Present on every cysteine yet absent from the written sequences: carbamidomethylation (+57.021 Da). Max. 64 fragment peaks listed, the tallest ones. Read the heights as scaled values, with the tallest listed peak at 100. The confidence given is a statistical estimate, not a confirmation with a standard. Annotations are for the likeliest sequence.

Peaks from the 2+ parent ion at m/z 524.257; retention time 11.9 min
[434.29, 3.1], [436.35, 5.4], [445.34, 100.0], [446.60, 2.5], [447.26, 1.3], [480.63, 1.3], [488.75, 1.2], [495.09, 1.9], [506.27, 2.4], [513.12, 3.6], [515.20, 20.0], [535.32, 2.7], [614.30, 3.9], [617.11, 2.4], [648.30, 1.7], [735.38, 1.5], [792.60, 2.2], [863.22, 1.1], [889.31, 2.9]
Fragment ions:
434.29	y4
535.32	y5 +T
889.31	y9
445.34	y9(2+)
513.12	b6
614.30	b7 +T
436.35	y9-H2O(2+)
515.20	parent-H2O(2+)
Top hit: ASPGSLTGSDR
How sure: 99%
Formula: C41H70N14O18
Calculated monoisotopic mass: 1046.4993 Da
Intensity explained: 88%
Bonds covered: 3 of 10
Protein: Ferrous iron transport protein B (Amuc_1088, B2UR29)
Location: 265-275
Organism: Akkermansia muciniphila
Measured neutral mass: 1046.499 Da
Residues the ladder does not order: A1-S2, P3-L6, G8-R11

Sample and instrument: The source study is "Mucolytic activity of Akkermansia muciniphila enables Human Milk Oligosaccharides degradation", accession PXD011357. The sample analysed here came from Akkermansia muciniphila ATCC BAA-835. The study asks whether Akkermansia muciniphila can grow on human milk and degrade human milk oligosaccharides using its mucin-degrading enzymes. Label-free proteomics compared cells grown in basal medium with purified mucin (15 h) against cells grown with 10% human milk (48 h), with 4 biological replicates each and each gel lane cut into three slices. Cell pellets lysed in SDS/DTT buffer by sonication; 40 µg protein run on a Bis-Tris gel, each lane cut into 3 slices, in-gel trypsin digestion; nLC-MS/MS on LTQ-Orbitrap XL, MaxQuant label-free quantification. The sample: strain: Muc T (ATCC BAA-835); material: cells; genotype: wild type; medium: basal medium with 0.5% purified mucin; time: 15 h. Proteins were subjected to digestion with trypsin. Fragmented by CID. Fragment m/z values are accurate only to about 0.5.